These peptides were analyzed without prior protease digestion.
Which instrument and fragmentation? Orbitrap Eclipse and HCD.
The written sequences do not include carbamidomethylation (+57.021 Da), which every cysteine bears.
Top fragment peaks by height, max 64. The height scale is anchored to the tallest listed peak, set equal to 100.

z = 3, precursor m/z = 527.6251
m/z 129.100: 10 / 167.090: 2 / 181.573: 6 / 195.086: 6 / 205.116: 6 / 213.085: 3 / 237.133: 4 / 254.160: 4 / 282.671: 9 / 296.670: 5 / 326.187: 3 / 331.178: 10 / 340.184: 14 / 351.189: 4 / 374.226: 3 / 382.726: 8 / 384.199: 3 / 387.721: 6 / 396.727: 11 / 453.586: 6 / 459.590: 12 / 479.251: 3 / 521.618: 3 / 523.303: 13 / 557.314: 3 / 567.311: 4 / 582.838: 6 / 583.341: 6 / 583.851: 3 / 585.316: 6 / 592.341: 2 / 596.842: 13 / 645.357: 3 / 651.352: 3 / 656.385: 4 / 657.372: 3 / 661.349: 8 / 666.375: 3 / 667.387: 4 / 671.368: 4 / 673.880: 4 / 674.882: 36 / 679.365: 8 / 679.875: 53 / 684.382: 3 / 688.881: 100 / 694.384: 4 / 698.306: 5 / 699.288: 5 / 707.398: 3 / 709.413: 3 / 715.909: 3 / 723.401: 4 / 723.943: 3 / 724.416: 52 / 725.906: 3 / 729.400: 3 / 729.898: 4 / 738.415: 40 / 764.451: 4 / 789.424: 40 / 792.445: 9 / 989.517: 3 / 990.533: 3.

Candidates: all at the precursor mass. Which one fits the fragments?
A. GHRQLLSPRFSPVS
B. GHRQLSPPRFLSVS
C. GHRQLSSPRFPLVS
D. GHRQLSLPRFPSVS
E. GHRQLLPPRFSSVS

D - GHRQLSLPRFPSVS. How many b and y ions match? 13 for A, 11 for B, 10 for C, 16 for D and 9 for E.

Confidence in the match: almost certain
Annotation:
205.116	y2 +VS
789.424	y7
195.086	b2 +GH
351.189	b3 +R
479.251	b4 +Q
592.341	b5 +L
296.670	b5^2+
679.365	b6 +S
340.184	b6^2+
792.445	b7 +L
396.727	b7^2+
523.303	b9^2+ +PR
596.842	b10^2+ +F
645.357	b11^2+ +P
688.881	b12^2+ +S
738.415	b13^2+ +V
661.349	b6-18
331.178	b6-18^2+
387.721	b7-18^2+
679.875	b12-18^2+
729.400	b13-18^2+
729.898	b13-17^2+
167.090	a2
764.451	a7
521.618	prec-18^3+
254.160	PR internal
585.316	PRFPS internal
684.382	PRFPSV internal